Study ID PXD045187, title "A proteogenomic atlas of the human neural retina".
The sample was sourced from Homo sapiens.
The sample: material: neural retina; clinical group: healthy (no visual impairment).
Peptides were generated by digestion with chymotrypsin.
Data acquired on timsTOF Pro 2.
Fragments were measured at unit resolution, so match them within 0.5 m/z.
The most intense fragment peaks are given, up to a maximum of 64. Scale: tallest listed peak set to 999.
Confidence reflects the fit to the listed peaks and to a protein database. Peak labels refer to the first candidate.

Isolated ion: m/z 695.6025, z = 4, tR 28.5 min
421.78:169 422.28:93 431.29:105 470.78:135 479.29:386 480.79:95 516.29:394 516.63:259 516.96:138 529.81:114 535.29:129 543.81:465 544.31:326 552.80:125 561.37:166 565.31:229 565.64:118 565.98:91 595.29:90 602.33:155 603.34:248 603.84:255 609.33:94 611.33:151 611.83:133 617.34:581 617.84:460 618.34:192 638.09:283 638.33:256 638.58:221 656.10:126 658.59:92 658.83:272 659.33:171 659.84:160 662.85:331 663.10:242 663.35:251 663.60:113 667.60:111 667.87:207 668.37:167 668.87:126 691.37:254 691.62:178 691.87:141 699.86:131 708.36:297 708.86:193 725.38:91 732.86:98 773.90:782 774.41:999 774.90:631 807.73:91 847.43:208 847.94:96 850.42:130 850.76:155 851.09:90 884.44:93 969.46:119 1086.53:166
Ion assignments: b7(2+) (421.78); b8(2+) (479.29); y14(3+) (516.29); b9(2+) (543.81); y5 (561.37); b10(2+) (617.34); y12(2+) (667.87); precursor-18(4+) (691.37); y13(2+) (725.38); y14(2+) (773.90); y15(2+) (847.43); y17(2+) (969.46); b9 (1086.53)
Candidates, best first:
1) KLRFPAEDEFPDLSAHNNHMAKVL - 0.99
Mass error: -3.7 ppm | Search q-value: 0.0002 | Source protein: Creatine kinase B-type (CKB, P12277) | Location: 11-34 | Measured neutral mass: 2778.381 Da | Order taken from the database: K1-E7, L13-H19, M20-L24